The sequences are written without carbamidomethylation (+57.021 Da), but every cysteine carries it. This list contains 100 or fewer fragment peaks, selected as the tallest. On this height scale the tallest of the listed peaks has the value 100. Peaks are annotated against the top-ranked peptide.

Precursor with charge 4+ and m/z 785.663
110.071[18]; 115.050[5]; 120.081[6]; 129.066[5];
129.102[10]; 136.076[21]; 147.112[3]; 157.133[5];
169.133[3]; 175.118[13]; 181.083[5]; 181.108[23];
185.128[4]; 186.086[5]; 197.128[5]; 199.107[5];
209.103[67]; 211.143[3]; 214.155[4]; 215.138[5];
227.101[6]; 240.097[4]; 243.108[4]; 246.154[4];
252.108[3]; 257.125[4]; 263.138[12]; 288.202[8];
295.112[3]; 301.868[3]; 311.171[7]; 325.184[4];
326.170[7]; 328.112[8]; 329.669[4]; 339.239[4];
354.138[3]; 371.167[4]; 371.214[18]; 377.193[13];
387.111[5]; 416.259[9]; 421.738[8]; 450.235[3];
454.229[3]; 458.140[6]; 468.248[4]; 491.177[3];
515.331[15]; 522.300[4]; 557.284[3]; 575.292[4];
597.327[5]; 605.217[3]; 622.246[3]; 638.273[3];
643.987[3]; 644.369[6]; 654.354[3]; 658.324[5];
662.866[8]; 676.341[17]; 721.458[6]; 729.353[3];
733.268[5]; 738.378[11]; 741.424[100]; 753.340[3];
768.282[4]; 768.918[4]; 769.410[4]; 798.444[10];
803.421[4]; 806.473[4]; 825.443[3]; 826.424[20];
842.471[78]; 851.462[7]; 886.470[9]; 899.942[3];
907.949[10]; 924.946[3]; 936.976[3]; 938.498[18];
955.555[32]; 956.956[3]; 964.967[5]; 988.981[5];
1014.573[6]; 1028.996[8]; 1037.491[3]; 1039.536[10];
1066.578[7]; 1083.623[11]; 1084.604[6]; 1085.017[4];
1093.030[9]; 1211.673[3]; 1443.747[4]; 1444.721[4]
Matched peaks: 175.118 (y1), 288.202 (y2), 416.259 (y3), 515.331 (y4), 644.369 (y5), 741.424 (y6), 371.214 (y6²⁺), 842.471 (y7), 421.738 (y7²⁺), 955.555 (y8), 1083.623 (y9), 1211.673 (y10), 209.103 (b2), 377.193 (b4), 575.292 (b6), 676.341 (b7), 886.470 (b9), 1014.573 (b10), 662.866 (b13²⁺), 768.918 (b15²⁺), 826.424 (b16²⁺), 907.949 (b17²⁺), 964.967 (b19²⁺), 1028.996 (b20²⁺), 1093.030 (b21²⁺), 825.443 (y7-NH3), 1066.578 (y9-NH3), 899.942 (y16-NH3²⁺), 956.956 (y17-NH3²⁺), 557.284 (b6-H2O), 658.324 (b7-H2O), 329.669 (b7-H2O²⁺), 654.354 (b13-NH3²⁺), 181.108 (a2), 115.050 (int GG), 169.133 (int PV-CO), 186.086 (int GQ), 197.128 (int PV), 199.107 (int PT), 211.143 (int PL), 215.138 (int IT), 227.101 (int PE), 243.108 (int GGQ), 257.125 (int QQ), 311.171 (int PVN), 326.170 (int PEV), 328.112 (int PDD), 339.239 (int PLK), 371.167 (int GGQQ), 454.229 (int PEVQ), 491.177 (int PDDY), 605.217 (int PDDYGG), 638.273 (int PVNPDD), 110.071 (H immonium), 136.076 (Y immonium)
Likeliest peptide: HAPAPTTPLKPVNPDDYGGQQITPEVQLR
Estimated confidence: 99%
Monoisotopic mass: 3138.6098 Da; Matched intensity: 74%; Bonds covered: 20 of 28; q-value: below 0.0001

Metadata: Protease used: trypsin. Fragment spectra were generated by HCD and measured on Q Exactive.